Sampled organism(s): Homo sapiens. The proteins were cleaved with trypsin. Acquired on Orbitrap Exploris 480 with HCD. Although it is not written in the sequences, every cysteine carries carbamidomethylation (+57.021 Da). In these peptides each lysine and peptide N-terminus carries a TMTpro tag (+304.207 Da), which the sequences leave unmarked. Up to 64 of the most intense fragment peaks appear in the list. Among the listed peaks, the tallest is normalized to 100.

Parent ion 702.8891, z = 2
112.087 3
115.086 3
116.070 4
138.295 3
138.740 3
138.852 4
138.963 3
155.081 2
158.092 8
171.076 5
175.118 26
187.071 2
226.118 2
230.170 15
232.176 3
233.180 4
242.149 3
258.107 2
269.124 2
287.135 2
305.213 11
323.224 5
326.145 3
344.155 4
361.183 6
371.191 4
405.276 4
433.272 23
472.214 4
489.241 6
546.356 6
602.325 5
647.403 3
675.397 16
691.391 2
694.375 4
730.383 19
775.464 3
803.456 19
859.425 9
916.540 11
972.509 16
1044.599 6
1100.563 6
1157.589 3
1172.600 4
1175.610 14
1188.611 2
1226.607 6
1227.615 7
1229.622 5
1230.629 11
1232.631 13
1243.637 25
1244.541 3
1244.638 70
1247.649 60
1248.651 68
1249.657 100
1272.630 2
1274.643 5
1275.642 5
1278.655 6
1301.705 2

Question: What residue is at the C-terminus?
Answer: R, that is, arginine.

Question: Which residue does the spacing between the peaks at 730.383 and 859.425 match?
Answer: Here the gap is 129.042, a match for glutamate (E) with its residue mass of 129.043.

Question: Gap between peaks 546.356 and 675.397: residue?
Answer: For a gap of 129.041, the match is glutamate (E), with residue mass 129.043.

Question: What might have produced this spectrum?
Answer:
1. QLEQLQGER [firm]

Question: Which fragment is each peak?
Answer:
R-NH3 immonium	112.087
y1-NH3	158.092
y1	175.118
y2-NH3	287.135
whole tag	305.213
y3-NH3	344.155
y3	361.183
LEQ internal	371.191
a1	405.276
b1	433.272
y4-NH3	472.214
y4	489.241
b2	546.356
y5	602.325
a3	647.403
b3	675.397
prec-NH3^2+	694.375
y6	730.383
a4	775.464
b4	803.456
y7	859.425
b5	916.540
y8	972.509
b6	1044.599

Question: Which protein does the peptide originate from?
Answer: Keratin, type II cytoskeletal 78 (KRT78, Q8N1N4), residues 172 to 180.